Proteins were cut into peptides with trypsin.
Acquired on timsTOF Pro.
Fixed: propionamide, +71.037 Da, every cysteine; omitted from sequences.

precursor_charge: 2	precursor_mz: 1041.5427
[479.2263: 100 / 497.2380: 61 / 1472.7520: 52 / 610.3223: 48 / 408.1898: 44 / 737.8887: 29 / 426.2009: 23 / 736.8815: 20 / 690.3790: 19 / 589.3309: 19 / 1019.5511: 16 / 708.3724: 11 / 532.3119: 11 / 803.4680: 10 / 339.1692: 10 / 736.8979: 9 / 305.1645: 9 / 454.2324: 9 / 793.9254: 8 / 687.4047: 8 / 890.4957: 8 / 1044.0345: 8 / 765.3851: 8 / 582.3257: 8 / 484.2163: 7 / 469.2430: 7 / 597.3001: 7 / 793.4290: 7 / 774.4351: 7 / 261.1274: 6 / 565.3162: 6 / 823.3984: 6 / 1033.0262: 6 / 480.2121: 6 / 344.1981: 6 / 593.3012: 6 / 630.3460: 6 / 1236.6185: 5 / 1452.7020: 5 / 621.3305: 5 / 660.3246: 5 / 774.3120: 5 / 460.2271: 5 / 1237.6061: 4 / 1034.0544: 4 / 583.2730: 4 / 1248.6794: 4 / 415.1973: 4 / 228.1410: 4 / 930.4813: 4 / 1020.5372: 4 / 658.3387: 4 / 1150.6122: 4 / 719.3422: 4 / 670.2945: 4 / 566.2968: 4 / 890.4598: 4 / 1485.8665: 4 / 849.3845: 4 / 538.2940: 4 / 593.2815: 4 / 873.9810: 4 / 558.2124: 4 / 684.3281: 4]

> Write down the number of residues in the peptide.
A total of 21 residues.

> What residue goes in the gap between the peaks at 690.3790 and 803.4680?
The step is 113.0890; leucine or isoleucine (L/I) has residue mass 113.0841 and matches it.

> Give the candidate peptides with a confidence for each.
(pyro)-QLNSALPQDIESLTGGLAGSK
Certainty: near certain
Other possibilities: none in contention

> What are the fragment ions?
479.23: b5-H2O, 497.24: b5, 1472.75: y15, 610.32: b6, 408.19: b4-H2O, 426.20: b4, 736.88: y15++, 690.38: y8, 589.33: y7, 1019.55: y11, 532.31: y6, 803.47: y9, 339.17: b3, 454.23: internal-LPQD, 793.93: y16++ isotope, 890.50: y10, 582.33: a6, 469.24: a5, 793.43: y16++, 1033.03: precursor-NH3++, 480.21: b5-NH3, 344.20: y4-H2O, 593.30: b6-NH3, 583.27: internal-PQDIE

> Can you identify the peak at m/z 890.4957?
Peak at m/z 890.4957, assigned y10: the last 10 residues (SLTGGLAGSK), charge 1+.

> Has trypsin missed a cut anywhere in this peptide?
None present.

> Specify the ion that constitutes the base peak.
Ion b5-H2O is the peak at m/z 479.2263: the first 5 residues (QLNSA), charge 1+ after loss of water.